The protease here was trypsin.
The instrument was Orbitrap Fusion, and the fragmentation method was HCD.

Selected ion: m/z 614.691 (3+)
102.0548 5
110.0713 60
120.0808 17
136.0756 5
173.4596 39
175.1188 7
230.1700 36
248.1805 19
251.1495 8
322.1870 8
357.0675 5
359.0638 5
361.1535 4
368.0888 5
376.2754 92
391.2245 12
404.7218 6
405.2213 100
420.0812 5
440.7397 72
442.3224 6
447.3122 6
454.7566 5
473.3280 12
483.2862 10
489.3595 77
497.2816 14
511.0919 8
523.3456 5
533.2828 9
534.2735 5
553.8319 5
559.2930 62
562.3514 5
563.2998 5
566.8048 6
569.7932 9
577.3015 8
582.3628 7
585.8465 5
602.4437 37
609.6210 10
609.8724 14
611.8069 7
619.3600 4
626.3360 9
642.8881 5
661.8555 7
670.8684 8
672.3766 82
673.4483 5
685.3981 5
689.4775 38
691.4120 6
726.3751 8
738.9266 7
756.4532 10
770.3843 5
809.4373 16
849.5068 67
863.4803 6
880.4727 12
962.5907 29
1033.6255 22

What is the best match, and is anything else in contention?
(tmt)-VDDIHAIC(cam)SLLK(tmt)
Match confidence: 0.99

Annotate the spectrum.
110.0713 Imm-H, 230.1700 cleaved tag, 251.1495 internal IH, 322.1870 internal IHA, 361.1535 internal IC(cam)S, 376.2754 y1, 405.2213 b5²⁺, 440.7397 b6²⁺, 489.3595 y2, 497.2816 b7²⁺, 559.2930 b3, 577.3015 b8²⁺, 585.8465 y8²⁺, 602.4437 y3, 611.8069 b9-H2O²⁺, 672.3766 b4, 689.4775 y4, 809.4373 b5, 849.5068 y5, 880.4727 b6, 962.5907 y6, 1033.6255 y7

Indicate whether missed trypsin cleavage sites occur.
The peptide contains none.

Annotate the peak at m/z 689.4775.
The peak at m/z 689.4775 is the ion y4, which here means the last 4 residues (SLLK), charge 1+.

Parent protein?
Rac GTPase-activating protein 1 (RACGAP1, Q9H0H5), residues 412 to 423.